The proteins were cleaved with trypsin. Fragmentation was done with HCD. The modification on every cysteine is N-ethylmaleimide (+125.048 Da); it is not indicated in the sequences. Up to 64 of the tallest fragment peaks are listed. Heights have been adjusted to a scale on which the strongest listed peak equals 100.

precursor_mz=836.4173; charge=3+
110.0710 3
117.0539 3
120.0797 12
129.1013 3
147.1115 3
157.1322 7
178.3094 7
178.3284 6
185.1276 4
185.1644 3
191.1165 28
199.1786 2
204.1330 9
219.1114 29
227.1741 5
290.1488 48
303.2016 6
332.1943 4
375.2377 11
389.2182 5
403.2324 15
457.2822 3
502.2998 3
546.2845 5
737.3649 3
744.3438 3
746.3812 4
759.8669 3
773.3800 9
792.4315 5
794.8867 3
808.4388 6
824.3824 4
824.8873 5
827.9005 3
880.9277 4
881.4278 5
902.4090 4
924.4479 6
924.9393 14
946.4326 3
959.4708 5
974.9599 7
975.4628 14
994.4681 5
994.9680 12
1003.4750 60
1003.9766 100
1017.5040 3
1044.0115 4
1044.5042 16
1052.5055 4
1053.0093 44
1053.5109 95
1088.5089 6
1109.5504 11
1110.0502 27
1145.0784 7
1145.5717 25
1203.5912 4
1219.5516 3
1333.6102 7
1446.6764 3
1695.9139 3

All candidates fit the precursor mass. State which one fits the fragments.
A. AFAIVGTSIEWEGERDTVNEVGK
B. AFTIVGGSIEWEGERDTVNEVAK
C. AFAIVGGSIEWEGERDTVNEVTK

A

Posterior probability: 0.99
Peak annotations: y1 at 147.1115 | y2 at 204.1330 | y3 at 303.2016 | y5 at 546.2845 | y11 at 1203.5912 | y13++ at 759.8669 | y14++ at 824.3824 | y15++ at 880.9277 | y16++ at 924.4479 | y17++ at 974.9599 | y18++ at 1003.4750 | y19++ at 1053.0093 | y20++ at 1109.5504 | y21++ at 1145.0784 | b2 at 219.1114 | b3 at 290.1488 | b4 at 403.2324 | b5 at 502.2998 | b16++ at 881.4278 | y1-H2O at 129.1013 | y18-H2O++ at 994.4681 | y18-NH3++ at 994.9680 | y19-H2O++ at 1044.0115 | y19-NH3++ at 1044.5042 | a2 at 191.1165 | a4 at 375.2377 | internal-AI-CO at 157.1322 | internal-AI at 185.1276 | internal-FAI at 332.1943 | F immonium at 120.0797 | y14++ 13C at 824.8873 | y17++ 13C at 975.4628 | y18++ 13C at 1003.9766 | y19++ 13C at 1053.5109 | y20++ 13C at 1110.0502